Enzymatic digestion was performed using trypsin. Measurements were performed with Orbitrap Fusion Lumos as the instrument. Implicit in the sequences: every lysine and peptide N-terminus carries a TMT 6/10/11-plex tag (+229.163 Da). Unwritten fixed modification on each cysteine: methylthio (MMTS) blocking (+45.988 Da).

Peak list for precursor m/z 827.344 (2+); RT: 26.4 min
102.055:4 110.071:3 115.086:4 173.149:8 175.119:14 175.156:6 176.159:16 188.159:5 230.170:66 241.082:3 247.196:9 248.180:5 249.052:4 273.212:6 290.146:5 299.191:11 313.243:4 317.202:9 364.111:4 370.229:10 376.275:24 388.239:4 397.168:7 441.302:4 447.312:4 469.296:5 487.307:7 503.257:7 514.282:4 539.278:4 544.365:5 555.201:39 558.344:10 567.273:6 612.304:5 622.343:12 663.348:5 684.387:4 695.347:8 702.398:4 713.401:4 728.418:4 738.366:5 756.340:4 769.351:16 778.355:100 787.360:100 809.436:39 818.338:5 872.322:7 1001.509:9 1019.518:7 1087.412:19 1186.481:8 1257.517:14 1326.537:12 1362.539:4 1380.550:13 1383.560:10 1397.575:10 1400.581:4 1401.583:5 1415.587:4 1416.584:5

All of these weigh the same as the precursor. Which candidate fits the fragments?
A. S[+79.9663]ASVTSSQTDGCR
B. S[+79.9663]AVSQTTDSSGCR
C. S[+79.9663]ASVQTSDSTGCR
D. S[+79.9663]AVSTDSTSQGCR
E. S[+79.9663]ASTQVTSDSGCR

Candidate B. Totals of matched b and y ions: 4 for A, 8 for B, 5 for C, 6 for D and 4 for E.

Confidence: 99%
Peak assignments:
778.36  prec-H3PO4^2
230.17  intact tag
555.20  y(5)
1087.41  y(10)
175.12  y(1)
1257.52  y(12)
370.23  b(2)-H3PO4
1001.51  b(8)-H3PO4
1186.48  y(11)
397.17  b(1)
872.32  y(8)
567.27  b(3)
818.34  prec-H2O^2
469.30  b(3)-H3PO4
364.11  y(3)-NH3
684.39  b(5)-H3PO4
539.28  a(3)